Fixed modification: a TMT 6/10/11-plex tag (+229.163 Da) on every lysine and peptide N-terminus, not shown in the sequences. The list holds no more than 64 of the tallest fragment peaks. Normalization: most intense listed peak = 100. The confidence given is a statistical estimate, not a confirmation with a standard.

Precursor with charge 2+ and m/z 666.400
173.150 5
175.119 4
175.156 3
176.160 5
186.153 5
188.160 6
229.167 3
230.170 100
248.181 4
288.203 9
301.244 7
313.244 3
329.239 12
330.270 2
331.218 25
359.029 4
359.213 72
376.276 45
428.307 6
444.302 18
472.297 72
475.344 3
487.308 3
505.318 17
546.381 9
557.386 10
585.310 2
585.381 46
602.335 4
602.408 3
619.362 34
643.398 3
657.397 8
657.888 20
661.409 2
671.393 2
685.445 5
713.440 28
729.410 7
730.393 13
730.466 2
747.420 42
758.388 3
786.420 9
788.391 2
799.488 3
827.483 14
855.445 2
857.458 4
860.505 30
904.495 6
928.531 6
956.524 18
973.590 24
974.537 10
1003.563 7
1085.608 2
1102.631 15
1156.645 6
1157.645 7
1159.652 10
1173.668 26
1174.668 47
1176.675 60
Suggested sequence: VVGGEDAVK
Match probability: 90%
Modified residues: only the fixed ones
Molecular formula: C53[13C]8H104N12[15N]2O18
Theoretical neutral mass: 1330.7862 Da
Share of listed intensity explained: 27%
Bond coverage: 6 of 8
Measured neutral mass: 1330.785 Da
Residues whose order the peaks leave open: G3-E5
Assignments:
whole tag 230.17
a1 301.24
b1 329.24
y1 376.28
b2 428.31
y2 475.34
y3 546.38
y4-H2O 643.40
prec-H2O++ 657.40
prec-NH3++ 657.89
y4 661.41
b5 671.39
b6 786.42
b7 857.46
y7 904.50
a8 928.53
b8 956.52
y8 1003.56
Further peaks fit a co-eluting peptide: ELIQNEK/2 at m/z 666.40, with b2 472.30, y2 505.32, b3 585.38, y3 619.36, b4 713.44, y4 747.42, b5 827.48, y5 860.51, y6 973.59

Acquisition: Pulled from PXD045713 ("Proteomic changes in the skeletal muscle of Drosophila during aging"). This one is from Drosophila melanogaster. Conditions of this sample: run type: fraction series; strain: w1118; material: thorax (skeletal muscle), male; mixed conditions: age 1 week and 8 weeks; fraction: 12. The protein sample was treated with trypsin for digestion. Run on Orbitrap Fusion, fragmented with HCD.